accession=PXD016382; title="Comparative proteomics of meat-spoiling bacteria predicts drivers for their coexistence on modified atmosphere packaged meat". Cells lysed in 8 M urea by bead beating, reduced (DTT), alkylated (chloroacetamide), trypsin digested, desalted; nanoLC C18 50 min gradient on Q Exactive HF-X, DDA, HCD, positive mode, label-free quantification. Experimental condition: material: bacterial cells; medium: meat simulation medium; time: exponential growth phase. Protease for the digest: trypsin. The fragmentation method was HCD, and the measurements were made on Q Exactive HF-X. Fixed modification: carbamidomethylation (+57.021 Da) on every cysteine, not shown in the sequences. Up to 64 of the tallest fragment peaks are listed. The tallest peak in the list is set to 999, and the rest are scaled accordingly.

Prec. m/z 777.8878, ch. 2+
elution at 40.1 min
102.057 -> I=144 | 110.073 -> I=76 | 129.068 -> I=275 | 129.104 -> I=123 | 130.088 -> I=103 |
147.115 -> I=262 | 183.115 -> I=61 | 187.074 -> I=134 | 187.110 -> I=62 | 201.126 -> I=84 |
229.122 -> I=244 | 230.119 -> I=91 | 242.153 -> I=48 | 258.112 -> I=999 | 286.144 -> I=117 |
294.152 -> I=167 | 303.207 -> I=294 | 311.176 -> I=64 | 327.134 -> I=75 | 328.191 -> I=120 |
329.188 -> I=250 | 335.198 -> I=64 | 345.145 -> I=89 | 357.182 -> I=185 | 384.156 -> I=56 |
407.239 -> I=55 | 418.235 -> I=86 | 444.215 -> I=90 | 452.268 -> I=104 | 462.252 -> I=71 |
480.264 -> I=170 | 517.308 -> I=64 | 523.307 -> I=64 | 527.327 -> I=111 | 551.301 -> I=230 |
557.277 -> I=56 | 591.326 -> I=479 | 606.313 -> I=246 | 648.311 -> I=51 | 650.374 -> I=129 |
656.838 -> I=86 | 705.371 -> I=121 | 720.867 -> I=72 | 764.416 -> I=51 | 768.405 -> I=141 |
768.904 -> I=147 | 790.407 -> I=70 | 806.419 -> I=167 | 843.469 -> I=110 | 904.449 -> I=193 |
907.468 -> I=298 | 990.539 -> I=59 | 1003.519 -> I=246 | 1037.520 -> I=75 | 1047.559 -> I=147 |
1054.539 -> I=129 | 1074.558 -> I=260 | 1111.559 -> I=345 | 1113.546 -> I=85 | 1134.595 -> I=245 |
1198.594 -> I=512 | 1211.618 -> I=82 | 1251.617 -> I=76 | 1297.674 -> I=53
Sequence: AGEVSGFTTNPSLM(+15.99)K (confidence 0.99)
Mods: oxidation on M14
Calculated monoisotopic mass: 1553.7396 Da
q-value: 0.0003
Measured neutral mass: 1553.761 Da
Assigned peaks:
102.057 -> I=144 [imm E] | 110.073 -> I=76 [unassigned] | 129.068 -> I=275 [b2] | 129.104 -> I=123 [y1-H2O] | 130.088 -> I=103 [y1-NH3] |
147.115 -> I=262 [y1] | 183.115 -> I=61 [internal SL-H2O] | 187.074 -> I=134 [internal GE] | 187.110 -> I=62 [internal VS] | 201.126 -> I=84 [internal SL] |
229.122 -> I=244 [internal EV] | 230.119 -> I=91 [a3] | 242.153 -> I=48 [unassigned] | 258.112 -> I=999 [b3] | 286.144 -> I=117 [internal GEV] |
294.152 -> I=167 [y2] | 303.207 -> I=294 [unassigned] | 311.176 -> I=64 [unassigned] | 327.134 -> I=75 [unassigned] | 328.191 -> I=120 [unassigned] |
329.188 -> I=250 [a4] | 335.198 -> I=64 [unassigned] | 345.145 -> I=89 [unassigned] | 357.182 -> I=185 [b4] | 384.156 -> I=56 [unassigned] |
407.239 -> I=55 [y3] | 418.235 -> I=86 [unassigned] | 444.215 -> I=90 [b5] | 452.268 -> I=104 [unassigned] | 462.252 -> I=71 [unassigned] |
480.264 -> I=170 [unassigned] | 517.308 -> I=64 [unassigned] | 523.307 -> I=64 [unassigned] | 527.327 -> I=111 [y5-CH4SO] | 551.301 -> I=230 [unassigned] |
557.277 -> I=56 [unassigned] | 591.326 -> I=479 [y5] | 606.313 -> I=246 [unassigned] | 648.311 -> I=51 [b7] | 650.374 -> I=129 [unassigned] |
656.838 -> I=86 [unassigned] | 705.371 -> I=121 [y6] | 720.867 -> I=72 [unassigned] | 764.416 -> I=51 [unassigned] | 768.405 -> I=141 [unassigned] |
768.904 -> I=147 [unassigned] | 790.407 -> I=70 [unassigned] | 806.419 -> I=167 [y7] | 843.469 -> I=110 [y8-CH4SO] | 904.449 -> I=193 [unassigned] |
907.468 -> I=298 [y8] | 990.539 -> I=59 [y9-CH4SO] | 1003.519 -> I=246 [unassigned] | 1037.520 -> I=75 [y9-NH3] | 1047.559 -> I=147 [y10-CH4SO] |
1054.539 -> I=129 [y9] | 1074.558 -> I=260 [unassigned] | 1111.559 -> I=345 [y10] | 1113.546 -> I=85 [unassigned] | 1134.595 -> I=245 [y11-CH4SO] |
1198.594 -> I=512 [y11] | 1211.618 -> I=82 [unassigned] | 1251.617 -> I=76 [unassigned] | 1297.674 -> I=53 [y12]